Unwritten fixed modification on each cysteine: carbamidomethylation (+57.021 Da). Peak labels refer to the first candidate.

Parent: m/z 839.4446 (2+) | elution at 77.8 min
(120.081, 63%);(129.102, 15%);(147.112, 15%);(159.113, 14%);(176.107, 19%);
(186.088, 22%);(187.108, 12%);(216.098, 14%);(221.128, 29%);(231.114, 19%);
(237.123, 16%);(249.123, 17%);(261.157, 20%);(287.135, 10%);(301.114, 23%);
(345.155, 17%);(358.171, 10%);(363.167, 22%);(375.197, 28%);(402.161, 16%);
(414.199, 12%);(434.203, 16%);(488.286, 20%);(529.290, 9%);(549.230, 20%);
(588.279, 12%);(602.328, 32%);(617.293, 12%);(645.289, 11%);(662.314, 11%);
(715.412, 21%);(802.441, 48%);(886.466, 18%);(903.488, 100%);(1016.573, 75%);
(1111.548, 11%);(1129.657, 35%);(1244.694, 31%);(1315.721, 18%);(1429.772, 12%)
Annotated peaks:
* 147.112 = y1 +K
* 261.157 = y2 +N
* 375.197 = y3 +N
* 488.286 = y4 +L
* 602.328 = y5 +N
* 715.412 = y6 +L
* 802.441 = y7 +S
* 903.488 = y8 +T
* 1016.573 = y9 +I
* 1129.657 = y10 +L
* 1244.694 = y11 +D
* 1315.721 = y12 +A
* 1429.772 = y13 +N
* 249.123 = b2 +FT
* 363.167 = b3 +N
* 434.203 = b4 +A
* 549.230 = b5 +D
* 662.314 = b6 +L
* 129.102 = y1-H2O
* 358.171 = y3-NH3
* 886.466 = y8-NH3
* 231.114 = b2-H2O
* 345.155 = b3-H2O
* 645.289 = b6-NH3
* 221.128 = a2
* 186.088 = internal NA
* 216.098 = internal TN
* 287.135 = internal TNA
* 301.114 = internal NAD
* 402.161 = internal TNAD
* 414.199 = internal NADL
* 120.081 = imm(F)
Sequence: FTNADLITSLNLNNK
Posterior probability: 0.99
Competing matches: -
Modified residues: none | Molecular formula: C73H120N20O25 | Theoretical neutral mass: 1676.8733 Da | Error: +0.8 ppm | Explained intensity: 89% | Backbone bonds with an ion: 13 of 14 | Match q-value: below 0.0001 | Protein match: Voltage-dependent anion-selective channel protein (LOC101254065, A0A3Q7FHW8)

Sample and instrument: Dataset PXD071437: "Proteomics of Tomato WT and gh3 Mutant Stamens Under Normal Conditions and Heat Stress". The material is from Solanum lycopersicum. Sample details: strain: Micro-Tom; material: stamens from 10 mm floral buds. Digestion: trypsin. MS instrument: Q Exactive.